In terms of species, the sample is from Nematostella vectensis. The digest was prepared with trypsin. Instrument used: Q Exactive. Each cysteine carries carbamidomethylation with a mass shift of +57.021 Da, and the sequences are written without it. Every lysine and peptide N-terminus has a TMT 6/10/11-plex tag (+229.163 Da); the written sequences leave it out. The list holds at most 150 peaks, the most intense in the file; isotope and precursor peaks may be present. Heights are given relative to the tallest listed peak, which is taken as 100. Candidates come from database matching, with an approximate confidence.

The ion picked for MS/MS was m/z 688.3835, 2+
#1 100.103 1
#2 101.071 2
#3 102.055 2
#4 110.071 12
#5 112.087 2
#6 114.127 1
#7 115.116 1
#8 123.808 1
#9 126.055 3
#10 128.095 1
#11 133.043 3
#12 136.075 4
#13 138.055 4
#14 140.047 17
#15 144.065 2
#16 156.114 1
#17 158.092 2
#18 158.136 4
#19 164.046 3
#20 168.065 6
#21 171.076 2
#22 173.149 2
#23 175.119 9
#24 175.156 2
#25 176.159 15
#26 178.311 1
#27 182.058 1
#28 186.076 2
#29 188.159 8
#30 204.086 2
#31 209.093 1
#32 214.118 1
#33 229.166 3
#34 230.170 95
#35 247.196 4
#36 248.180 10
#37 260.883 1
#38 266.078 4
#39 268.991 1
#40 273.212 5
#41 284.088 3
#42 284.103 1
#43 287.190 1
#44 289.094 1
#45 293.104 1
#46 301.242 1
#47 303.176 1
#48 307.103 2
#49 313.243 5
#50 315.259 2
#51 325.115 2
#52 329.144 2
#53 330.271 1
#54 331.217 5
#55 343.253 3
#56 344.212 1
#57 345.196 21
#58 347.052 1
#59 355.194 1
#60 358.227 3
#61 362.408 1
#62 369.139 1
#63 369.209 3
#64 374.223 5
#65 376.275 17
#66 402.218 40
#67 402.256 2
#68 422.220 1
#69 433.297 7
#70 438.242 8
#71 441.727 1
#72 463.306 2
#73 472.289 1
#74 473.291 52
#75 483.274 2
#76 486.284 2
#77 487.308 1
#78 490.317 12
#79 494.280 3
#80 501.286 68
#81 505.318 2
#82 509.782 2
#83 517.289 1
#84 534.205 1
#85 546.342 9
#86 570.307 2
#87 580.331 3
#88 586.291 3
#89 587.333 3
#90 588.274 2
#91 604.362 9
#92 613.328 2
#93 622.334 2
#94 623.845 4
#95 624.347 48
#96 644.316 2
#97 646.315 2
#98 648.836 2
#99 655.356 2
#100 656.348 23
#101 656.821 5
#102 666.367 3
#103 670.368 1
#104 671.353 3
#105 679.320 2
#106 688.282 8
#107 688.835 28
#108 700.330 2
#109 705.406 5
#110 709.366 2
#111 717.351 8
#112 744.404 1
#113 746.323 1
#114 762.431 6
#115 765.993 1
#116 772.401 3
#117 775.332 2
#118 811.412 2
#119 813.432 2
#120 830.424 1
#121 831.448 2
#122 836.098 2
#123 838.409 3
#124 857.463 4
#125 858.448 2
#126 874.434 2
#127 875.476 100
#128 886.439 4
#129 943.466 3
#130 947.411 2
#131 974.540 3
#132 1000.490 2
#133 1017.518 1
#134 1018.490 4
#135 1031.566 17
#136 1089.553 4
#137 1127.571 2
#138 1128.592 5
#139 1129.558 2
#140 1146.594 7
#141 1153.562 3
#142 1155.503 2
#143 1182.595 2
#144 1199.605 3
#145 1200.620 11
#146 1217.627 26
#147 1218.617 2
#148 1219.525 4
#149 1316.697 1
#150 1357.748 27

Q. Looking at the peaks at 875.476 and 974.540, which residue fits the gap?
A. The match is valine (V): gap 99.064, residue mass 99.068.

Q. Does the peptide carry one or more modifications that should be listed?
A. Yes, it has oxidation on P4.

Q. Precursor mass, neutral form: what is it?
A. Evaluating 2 × (m/z − 1.00728) gives 1374.752 Da.

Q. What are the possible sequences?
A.
* DGVP(ox)GTNGGK (90%)

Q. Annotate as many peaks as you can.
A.
  171.076 internal P(ox)G
  230.170 intact tag
  345.196 b1
  374.223 a2
  376.275 y1
  402.218 b2
  433.297 y2
  438.242 y7++
  473.291 a3
  483.274 b3-H2O
  490.317 y3
  501.286 b3
  587.333 y4-NH3
  604.362 y4
  671.353 b5
  705.406 y5
  744.404 a6
  762.431 y6
  772.401 b6
  857.463 y7-H2O
  858.448 y7-NH3
  875.476 y7
  886.439 b7
  943.466 b8
  974.540 y8
  1000.490 b9
  1031.566 y9

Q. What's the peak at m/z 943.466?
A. Ion b8 is the peak at m/z 943.466: the first 8 residues (DGVPGTNG), charge 1+.

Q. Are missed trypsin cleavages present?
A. No.

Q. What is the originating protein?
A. Fibrillar collagen NC1 domain-containing protein (NEMVEDRAFT_v1g240903, A7RV65), residues 849 to 858.